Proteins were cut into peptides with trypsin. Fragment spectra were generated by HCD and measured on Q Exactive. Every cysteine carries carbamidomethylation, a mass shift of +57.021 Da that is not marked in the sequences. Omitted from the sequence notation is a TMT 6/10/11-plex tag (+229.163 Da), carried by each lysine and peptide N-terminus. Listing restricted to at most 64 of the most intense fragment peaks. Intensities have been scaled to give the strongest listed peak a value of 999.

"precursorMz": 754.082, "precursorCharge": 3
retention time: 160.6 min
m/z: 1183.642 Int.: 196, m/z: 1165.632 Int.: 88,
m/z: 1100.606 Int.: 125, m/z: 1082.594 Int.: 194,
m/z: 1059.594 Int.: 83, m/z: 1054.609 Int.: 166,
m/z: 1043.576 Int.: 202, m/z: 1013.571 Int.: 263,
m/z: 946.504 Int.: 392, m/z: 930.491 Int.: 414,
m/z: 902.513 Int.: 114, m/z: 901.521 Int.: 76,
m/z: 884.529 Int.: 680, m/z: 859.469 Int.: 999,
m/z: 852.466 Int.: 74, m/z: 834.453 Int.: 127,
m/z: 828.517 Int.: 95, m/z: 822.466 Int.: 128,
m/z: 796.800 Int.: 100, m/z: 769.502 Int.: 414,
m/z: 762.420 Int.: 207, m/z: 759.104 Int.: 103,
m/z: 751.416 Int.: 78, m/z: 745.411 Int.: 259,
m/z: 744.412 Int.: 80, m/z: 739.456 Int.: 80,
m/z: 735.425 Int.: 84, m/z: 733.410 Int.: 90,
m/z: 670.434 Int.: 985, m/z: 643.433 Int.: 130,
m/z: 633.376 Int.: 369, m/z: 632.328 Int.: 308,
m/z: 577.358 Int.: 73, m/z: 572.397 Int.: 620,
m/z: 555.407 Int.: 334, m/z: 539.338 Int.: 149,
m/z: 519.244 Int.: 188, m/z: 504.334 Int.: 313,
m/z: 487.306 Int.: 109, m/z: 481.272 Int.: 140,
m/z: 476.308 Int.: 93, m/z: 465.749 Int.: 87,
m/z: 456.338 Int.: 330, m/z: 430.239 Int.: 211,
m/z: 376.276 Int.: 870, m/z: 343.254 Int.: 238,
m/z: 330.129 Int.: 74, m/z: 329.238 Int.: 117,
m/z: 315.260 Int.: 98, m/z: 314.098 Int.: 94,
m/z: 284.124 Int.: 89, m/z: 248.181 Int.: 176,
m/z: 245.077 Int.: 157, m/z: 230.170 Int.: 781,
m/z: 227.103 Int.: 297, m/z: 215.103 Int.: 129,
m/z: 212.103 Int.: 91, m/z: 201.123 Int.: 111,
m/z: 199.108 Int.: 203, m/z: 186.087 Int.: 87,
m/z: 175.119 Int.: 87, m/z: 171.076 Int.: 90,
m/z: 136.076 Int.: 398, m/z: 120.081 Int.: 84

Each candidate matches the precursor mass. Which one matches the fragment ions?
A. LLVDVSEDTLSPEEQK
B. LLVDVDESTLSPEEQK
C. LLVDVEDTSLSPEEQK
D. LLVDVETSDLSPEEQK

B

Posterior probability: 99%
What each peak is: 376.276 (y1) | 504.334 (y2) | 633.376 (y3) | 762.420 (y4) | 859.469 (y5) | 430.239 (y5^2+) | 946.504 (y6) | 1059.594 (y7) | 343.254 (b1) | 456.338 (b2) | 555.407 (b3) | 670.434 (b4) | 769.502 (b5) | 884.529 (b6) | 1013.571 (b7) | 1100.606 (b8) | 487.306 (y2-NH3) | 744.412 (y4-H2O) | 1082.594 (b8-H2O) | 1183.642 (b9-H2O) | 315.260 (a1) | 199.108 (internal-PE-CO) | 201.123 (internal-LS) | 215.103 (internal-VD) | 227.103 (internal-PE) | 245.077 (internal-DE) | 330.129 (internal-DVD) | 230.170 (tag ion)